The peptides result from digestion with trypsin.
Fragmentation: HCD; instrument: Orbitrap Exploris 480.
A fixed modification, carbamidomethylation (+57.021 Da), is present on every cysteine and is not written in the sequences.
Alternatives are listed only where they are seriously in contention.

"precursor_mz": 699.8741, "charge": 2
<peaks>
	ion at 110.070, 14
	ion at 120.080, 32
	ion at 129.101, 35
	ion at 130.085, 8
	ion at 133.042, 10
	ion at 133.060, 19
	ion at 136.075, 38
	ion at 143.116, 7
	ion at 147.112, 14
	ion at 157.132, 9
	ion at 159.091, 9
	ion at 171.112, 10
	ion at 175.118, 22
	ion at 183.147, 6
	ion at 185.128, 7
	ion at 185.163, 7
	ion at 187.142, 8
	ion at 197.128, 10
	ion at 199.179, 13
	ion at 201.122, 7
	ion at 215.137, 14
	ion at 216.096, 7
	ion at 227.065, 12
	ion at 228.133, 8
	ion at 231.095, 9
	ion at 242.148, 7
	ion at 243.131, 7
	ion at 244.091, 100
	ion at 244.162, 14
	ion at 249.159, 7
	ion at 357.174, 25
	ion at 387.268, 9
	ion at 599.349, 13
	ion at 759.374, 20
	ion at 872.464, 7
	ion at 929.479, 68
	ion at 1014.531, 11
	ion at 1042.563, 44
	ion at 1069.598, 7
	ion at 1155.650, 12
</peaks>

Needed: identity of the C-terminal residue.
That is arginine (R).

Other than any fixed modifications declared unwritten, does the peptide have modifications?
No, none to report.

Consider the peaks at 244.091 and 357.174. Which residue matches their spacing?
Measured gap 113.083 versus residue mass 113.084: a match to leucine or isoleucine (L/I).

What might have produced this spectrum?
{"DQIIGICPDLVR": 0.99}

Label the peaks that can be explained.
133.04 imm. C(cam) | 143.12 IG-CO internal | 171.11 IG internal | 175.12 y1 | 216.10 a2 | 227.07 b2-NH3 | 242.15 QI internal | 244.09 b2 | 357.17 b3 | 387.27 y3 | 599.35 y5 | 759.37 y6 | 872.46 y7 | 929.48 y8 | 1042.56 y9 | 1155.65 y10

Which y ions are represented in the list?
y1, y3, y5, y6, y7, y8, y9 and y10.

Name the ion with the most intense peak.
m/z 244.091 is identified as b2, representing the first 2 residues (DQ), charge 1+.